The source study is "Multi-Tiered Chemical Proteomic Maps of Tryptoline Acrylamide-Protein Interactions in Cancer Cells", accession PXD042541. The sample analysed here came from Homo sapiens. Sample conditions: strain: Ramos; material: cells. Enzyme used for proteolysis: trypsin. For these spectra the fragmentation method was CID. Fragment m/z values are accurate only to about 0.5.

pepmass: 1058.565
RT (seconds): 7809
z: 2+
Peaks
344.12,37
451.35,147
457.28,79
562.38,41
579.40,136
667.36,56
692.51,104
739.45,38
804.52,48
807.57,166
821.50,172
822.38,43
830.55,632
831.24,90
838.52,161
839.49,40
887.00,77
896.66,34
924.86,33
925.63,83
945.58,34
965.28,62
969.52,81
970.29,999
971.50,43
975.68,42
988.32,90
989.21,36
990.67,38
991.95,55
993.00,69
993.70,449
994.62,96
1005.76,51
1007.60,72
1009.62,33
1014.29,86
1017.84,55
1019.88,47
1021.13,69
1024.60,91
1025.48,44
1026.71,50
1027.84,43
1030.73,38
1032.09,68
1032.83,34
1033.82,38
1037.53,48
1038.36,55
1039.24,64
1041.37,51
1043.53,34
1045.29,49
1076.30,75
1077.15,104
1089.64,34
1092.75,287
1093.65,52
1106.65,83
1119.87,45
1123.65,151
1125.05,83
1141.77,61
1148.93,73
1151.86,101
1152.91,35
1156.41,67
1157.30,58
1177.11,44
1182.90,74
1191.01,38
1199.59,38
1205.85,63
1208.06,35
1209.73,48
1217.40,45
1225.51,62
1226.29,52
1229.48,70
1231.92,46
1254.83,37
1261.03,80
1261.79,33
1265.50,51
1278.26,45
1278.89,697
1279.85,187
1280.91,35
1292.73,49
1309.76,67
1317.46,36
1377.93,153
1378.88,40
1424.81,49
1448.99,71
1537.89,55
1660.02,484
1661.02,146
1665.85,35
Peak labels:
- y1, 451.35
- y2, 579.40
- y3, 692.51
- y4, 807.57
- y5, 993.70
- y6, 1092.75
- y7, 1278.89
- y8, 1377.93
- y9, 1448.99
- y11, 1660.02
- y11^2+, 830.55
- b4, 457.28
- b7, 739.45
- b8, 838.52
- b9, 1024.60
- b10, 1123.65
- b11, 1309.76
- b12, 1424.81
- b13, 1537.89
- b14, 1665.85
- y5-H2O, 975.68
- b8-NH3, 821.50
- b9-NH3, 1007.60
- b10-NH3, 1106.65
- b11-NH3, 1292.73
- b8-NH3 isotope, 822.38
- b8 isotope, 839.49
- y5 isotope, 994.62
- b9 isotope, 1025.48
- y6 isotope, 1093.65
- y7 isotope, 1279.85
- y8 isotope, 1378.88
- y11 isotope, 1661.02
Peptide: NDNIPNAVWVWDIQK[TMTpro]
Conf.: very strong, 99%
Competing matches: none
Mods: a TMTpro tag on K15; Elemental formula: C91[13C]7H147N23[15N]2O27; Intensity explained: 53%